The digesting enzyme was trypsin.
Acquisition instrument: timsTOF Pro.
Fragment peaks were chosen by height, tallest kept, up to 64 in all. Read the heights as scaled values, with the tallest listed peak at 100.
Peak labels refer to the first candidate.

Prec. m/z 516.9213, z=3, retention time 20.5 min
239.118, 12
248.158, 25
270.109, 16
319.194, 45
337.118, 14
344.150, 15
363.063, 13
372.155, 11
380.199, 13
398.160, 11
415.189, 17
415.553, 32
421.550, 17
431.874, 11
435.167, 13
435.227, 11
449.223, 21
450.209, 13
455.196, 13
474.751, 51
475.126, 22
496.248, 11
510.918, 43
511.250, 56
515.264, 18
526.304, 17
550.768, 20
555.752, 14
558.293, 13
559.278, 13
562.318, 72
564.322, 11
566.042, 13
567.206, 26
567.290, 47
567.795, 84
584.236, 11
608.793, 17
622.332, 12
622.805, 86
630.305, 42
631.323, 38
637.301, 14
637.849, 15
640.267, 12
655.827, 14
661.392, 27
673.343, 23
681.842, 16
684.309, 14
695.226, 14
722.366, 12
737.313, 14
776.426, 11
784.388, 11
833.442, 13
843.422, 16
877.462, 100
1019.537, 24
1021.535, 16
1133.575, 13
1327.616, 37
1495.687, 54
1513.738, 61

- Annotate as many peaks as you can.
  m/z 248.158: y2 +TK
m/z 319.194: y3 +A
m/z 562.318: y5 +KD
m/z 661.392: y6 +V
m/z 776.426: y7 +D
m/z 877.462: y8 +T
m/z 474.751: y9^2 +A
m/z 1019.537: y10 +A
m/z 1133.575: y11 +N
m/z 567.290: y11^2
m/z 631.323: y12^2 +Q
m/z 681.842: y13^2 +T
m/z 380.199: y7-NH3^2
m/z 558.293: y11-H2O^2
m/z 622.805: y12-NH3^2
m/z 673.343: y13-NH3^2
m/z 270.109: b3-H2O
m/z 398.160: b4-H2O
m/z 584.236: b6-NH3
m/z 510.918: precursor-H2O^3
m/z 511.250: precursor-NH3^3
m/z 415.189: internal ATQN

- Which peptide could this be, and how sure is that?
  DATQNAATDVKDATK
ID confidence: 99%